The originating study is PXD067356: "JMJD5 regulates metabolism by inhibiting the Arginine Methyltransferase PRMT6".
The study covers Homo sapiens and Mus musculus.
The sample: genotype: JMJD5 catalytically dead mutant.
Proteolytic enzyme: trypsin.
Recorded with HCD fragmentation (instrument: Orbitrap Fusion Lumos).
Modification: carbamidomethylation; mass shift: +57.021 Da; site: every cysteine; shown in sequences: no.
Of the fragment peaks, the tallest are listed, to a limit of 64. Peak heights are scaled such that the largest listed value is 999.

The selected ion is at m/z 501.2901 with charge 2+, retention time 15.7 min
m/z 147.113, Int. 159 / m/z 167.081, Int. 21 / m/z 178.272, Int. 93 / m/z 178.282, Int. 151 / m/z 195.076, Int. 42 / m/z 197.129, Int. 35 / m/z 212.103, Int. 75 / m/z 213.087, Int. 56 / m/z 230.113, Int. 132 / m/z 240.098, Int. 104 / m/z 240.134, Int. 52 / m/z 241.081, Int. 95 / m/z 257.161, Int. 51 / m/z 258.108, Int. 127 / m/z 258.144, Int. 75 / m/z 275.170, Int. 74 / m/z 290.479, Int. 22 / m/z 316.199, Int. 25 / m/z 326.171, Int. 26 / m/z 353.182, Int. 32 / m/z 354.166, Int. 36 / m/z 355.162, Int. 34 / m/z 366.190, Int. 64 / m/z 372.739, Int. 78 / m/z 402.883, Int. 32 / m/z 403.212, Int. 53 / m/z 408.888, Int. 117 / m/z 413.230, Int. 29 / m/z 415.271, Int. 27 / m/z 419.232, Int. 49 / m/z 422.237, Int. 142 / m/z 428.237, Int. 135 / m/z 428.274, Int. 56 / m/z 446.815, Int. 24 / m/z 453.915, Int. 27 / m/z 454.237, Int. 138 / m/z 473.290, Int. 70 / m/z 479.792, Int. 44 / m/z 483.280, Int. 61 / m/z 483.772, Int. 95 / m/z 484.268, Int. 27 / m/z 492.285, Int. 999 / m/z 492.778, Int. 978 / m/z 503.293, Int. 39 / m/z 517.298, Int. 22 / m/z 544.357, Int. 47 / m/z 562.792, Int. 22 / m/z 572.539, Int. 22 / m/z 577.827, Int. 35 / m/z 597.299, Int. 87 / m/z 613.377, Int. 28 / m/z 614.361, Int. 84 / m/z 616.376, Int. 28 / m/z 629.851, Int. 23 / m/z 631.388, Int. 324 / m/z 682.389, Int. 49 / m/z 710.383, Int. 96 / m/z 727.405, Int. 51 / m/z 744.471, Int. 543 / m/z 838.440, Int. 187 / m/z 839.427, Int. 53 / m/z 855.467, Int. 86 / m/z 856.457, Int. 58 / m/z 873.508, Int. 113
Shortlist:
1) QEISRLQK | near certain
Modifications: none | Monoisotopic mass: 1000.5665 Da | Bond coverage: 6 of 7 | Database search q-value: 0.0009 | Species: Homo sapiens | Residues whose order the peaks leave open: R5-L6
Annotation:
147.113	y1
230.113	a2
240.098	b2-H2O
241.081	b2-NH3
257.161	y2-H2O
258.108	b2
258.144	y2-NH3
275.170	y2
316.199	y5²⁺
353.182	b3-H2O
354.166	b3-NH3
372.739	y6²⁺
419.232	b7-H2O²⁺
428.237	b7²⁺
492.285	precursor-H2O²⁺
492.778	precursor-NH3²⁺
544.357	y4
597.299	b5-NH3
613.377	y5-H2O
614.361	y5-NH3
631.388	y5
710.383	b6-NH3
727.405	b6
744.471	y6
838.440	b7-NH3
855.467	b7
873.508	y7